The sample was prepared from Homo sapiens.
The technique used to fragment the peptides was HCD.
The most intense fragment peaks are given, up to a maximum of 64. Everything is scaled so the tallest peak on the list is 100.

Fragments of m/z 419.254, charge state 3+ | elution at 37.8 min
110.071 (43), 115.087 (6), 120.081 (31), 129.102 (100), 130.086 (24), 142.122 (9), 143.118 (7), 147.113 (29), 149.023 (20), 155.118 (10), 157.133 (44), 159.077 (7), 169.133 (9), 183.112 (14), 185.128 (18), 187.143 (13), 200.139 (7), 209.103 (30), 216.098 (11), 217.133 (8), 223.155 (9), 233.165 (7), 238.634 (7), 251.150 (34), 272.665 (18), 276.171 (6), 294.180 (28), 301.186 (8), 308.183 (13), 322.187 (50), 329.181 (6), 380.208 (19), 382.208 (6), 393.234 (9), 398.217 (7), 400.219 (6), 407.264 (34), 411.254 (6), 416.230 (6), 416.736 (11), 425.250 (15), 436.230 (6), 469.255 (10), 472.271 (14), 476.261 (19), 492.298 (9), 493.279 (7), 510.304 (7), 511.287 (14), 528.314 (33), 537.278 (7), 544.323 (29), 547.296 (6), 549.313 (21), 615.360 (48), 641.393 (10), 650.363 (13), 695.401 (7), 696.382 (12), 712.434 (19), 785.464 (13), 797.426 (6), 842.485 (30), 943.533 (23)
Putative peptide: KALTGGIAHLFK
Reliability: near certain, 99%
Competing matches: none in contention
Formula: C59H98N16O14 | Calculated monoisotopic mass: 1254.7448 Da | Bond coverage: 10 of 11 | Source protein: Dihydrolipoyl dehydrogenase, mitochondrial (DLD, P09622) | Position in protein: 132-143
Peak assignments: 129.102 y1-H2O | 322.187 int(IAH) | 615.360 y5 | 157.133 int(AL-CO) | 110.071 imm. H | 407.264 y3 | 251.150 int(HL) | 528.314 b6 | 120.081 imm. F | 842.485 y8 | 209.103 int(AH) | 544.323 y4 | 147.113 y1 | 294.180 y2 | 130.086 y1-NH3 | 943.533 y9 | 712.434 b8 | 185.128 int(AL) | 272.665 y4(2+) | 425.250 b9(2+) | 511.287 b6-NH3 | 472.271 y9(2+) | 183.112 b2-NH3 | 308.183 y5(2+) | 785.464 y7 | 216.098 int(TGG) | 416.736 b9-NH3(2+) | 641.393 b7 | 469.255 int(AHLF) | 223.155 int(HL-CO) | 393.234 y7(2+) | 159.077 int(TG) | 510.304 b6-H2O | 695.401 b8-NH3 | 398.217 int(HLF) | 200.139 b2 | 276.171 y2-H2O | 329.181 int(LTGG)